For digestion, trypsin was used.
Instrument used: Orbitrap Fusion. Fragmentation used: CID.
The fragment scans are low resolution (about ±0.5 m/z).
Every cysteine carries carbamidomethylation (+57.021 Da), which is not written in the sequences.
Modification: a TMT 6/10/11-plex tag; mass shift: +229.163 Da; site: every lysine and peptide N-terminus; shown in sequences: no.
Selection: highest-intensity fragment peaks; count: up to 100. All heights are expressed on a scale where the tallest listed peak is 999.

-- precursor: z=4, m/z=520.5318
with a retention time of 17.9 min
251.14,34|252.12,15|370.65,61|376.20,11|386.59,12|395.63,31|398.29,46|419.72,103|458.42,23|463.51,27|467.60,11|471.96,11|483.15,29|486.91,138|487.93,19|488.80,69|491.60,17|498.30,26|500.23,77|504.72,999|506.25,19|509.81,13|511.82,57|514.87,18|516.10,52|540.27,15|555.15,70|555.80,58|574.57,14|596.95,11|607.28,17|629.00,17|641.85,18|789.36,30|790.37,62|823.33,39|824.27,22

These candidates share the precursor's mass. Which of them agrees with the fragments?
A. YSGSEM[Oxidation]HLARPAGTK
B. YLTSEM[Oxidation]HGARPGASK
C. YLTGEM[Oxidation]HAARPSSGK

B

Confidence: 0.99
Ions assigned:
y10(3+): 419.72
y7(2+): 458.42
y8(2+): 486.91
b5: 823.33
b5 13C: 824.27